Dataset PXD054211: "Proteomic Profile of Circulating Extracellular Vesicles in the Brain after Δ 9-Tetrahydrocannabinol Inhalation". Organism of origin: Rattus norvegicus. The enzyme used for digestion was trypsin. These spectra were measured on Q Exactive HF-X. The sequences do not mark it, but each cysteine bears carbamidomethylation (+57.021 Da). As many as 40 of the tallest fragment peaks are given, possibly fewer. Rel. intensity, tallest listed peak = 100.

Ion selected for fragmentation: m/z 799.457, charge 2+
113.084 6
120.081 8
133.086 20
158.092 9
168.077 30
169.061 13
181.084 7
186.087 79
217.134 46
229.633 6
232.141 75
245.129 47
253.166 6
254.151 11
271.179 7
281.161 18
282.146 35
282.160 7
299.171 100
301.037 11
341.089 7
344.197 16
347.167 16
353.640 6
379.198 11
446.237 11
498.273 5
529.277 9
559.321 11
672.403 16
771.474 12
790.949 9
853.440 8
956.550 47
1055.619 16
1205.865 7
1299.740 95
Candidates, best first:
* QGIPFVGQVLLVDGR, near certain, 99%
Formula: C73H120N20O20 | Calculated mass: 1596.8988 Da | Bonds covered: 10 of 14 | Measured neutral mass: 1596.899 Da | Stretches of unproven order: Q1-G2, P4-F5, G7-Q8, G14-R15
Peak annotations: 120.081 = immonium F, 158.092 = a2, 168.077 = b2-H2O, 169.061 = b2-NH3, 186.087 = b2, 217.134 = internal-PF-CO, 232.141 = y2, 245.129 = internal-PF, 271.179 = a3, 281.161 = b3-H2O, 282.146 = b3-NH3, 299.171 = b3, 344.197 = internal-PFV, 347.167 = y3, 379.198 = b4-NH3, 446.237 = y4, 529.277 = internal-PFVGQ, 559.321 = y5, 672.403 = y6, 771.474 = y7, 790.949 = parent-NH3++, 956.550 = y9, 1055.619 = y10, 1299.740 = y12